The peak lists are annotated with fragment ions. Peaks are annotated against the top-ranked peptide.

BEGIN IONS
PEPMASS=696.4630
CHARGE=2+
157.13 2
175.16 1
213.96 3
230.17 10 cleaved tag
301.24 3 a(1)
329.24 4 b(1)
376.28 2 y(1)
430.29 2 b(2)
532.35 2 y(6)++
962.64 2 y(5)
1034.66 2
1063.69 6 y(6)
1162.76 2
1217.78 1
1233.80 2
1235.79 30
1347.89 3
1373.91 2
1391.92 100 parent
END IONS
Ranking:
1. (+229.16)-VTGATK(+229.16)K(+229.16) - probable, 90%
Molecular formula: C54[13C]12H117N12[15N]3O16 | Theoretical neutral mass: 1390.9116 Da | Error: -0.1 ppm | Cleavages seen: 3 of 6 | Protein: Dihydrolipoyl dehydrogenase, mitochondrial (DLD, P09622) | Protein positions: 278-284 | Organism: Homo sapiens | Order not fixed by the main ion series: G3-K6

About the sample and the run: The sample analysed here came from Homo sapiens. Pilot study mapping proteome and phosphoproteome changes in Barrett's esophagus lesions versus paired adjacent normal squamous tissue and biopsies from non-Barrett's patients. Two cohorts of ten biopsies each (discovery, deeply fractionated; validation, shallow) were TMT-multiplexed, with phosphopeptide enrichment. Sample details: material: esophageal biopsy; multiplexed: Barrett's esophagus, paired adjacent normal and non-Barrett's control biopsies. The digesting enzyme was trypsin. For these measurements the instrument was Q Exactive HF-X. Fragment m/z values are singly charged equivalents where a charge could be assigned, and as recorded otherwise.